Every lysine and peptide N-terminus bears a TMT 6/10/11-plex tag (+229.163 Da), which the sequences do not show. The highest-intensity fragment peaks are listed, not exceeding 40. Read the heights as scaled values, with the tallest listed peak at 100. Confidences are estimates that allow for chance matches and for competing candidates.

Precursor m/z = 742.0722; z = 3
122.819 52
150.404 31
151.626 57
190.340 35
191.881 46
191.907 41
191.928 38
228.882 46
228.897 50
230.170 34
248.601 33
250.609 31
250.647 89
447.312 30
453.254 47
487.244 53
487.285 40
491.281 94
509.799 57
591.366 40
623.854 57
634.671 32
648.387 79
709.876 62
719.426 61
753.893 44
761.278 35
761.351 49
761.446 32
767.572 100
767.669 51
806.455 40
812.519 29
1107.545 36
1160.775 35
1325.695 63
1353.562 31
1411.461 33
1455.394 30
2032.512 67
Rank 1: RNELYLVEGDSAGGSAK [99%]
Error: +2.1 ppm
Share of listed intensity explained: 28%
From protein: DNA topoisomerase 4 subunit B (parE, A0AAX0K289)
Species: Lacticaseibacillus rhamnosus
Neutral mass: 2223.195 Da
Explained peaks: tag ion at 230.170 | y2 at 447.312 | b5++ at 453.254 | b6++ at 509.799 | y4 at 591.366 | b8++ at 623.854 | y5 at 648.387 | b10++ at 709.876 | y6 at 719.426 | y7 at 806.455 | y10 at 1107.545

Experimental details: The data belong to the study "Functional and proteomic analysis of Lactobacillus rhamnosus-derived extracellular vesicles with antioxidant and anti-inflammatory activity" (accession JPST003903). Sample origin: Lacticaseibacillus rhamnosus. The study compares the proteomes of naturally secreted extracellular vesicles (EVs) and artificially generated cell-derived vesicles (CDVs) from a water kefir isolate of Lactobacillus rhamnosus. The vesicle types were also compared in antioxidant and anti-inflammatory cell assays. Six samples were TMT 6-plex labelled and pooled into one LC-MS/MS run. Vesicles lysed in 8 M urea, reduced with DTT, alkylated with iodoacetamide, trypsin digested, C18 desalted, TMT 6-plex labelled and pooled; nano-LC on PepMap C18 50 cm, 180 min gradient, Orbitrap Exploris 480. Sample conditions: strain: BS-Pro-8 (KCTC 15876BP); material: bacterial vesicles (extracellular vesicles and cell-derived vesicles, pooled); method: TMT 6-plex, nano-LC C18, Orbitrap Exploris 480; tmt channels: extracellular vesicles and cell-derived vesicles. The proteins were cleaved with trypsin. Frag. method: HCD.